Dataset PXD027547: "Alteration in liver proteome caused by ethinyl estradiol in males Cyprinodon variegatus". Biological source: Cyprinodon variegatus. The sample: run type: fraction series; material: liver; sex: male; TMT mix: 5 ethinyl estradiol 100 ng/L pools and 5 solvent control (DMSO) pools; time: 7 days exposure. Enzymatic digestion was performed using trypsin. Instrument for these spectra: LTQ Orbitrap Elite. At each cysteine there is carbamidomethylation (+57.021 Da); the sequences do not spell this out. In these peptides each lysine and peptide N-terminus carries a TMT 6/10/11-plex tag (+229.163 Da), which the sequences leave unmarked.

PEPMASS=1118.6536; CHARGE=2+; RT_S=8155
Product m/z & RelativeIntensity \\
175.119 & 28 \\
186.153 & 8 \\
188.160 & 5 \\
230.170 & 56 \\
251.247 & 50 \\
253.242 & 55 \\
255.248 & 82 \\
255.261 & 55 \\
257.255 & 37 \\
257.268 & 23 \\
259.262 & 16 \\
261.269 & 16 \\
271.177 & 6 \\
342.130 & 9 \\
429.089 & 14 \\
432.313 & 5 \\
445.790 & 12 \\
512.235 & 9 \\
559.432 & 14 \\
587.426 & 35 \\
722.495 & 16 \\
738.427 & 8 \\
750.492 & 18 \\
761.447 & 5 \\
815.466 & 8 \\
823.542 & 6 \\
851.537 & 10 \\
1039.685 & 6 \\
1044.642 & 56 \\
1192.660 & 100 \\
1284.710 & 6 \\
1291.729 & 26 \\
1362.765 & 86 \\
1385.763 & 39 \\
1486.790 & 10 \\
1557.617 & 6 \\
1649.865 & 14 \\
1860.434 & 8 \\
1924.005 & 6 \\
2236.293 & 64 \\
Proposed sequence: KYTPEDVAIATVTTLR (99%)
Modified residues: only the fixed ones
Precursor error: +2.1 ppm
Explained intensity: 60%
Cleavages seen: 8 of 15
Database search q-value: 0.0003
Order not shown by the fragments: P4-D6, A10-L15
Peak identities: y1+ (175.119) | y7+ (761.447) | y10+ (1044.642) | y13+ (1385.763) | y14+ (1486.790) | y15+ (1649.865) | b1+ (587.426) | b2+ (750.492) | b3+ (851.537) | b6+ (1192.660) | b7+ (1291.729) | b8+ (1362.765) | b9++ (738.427) | y2-NH3+ (271.177) | b11-H2O++ (815.466) | a1+ (559.432) | a2+ (722.495) | a3+ (823.542) | parent+ (2236.293) | internal PED (342.130) | internal PEDVA (512.235) | cleaved tag (230.170)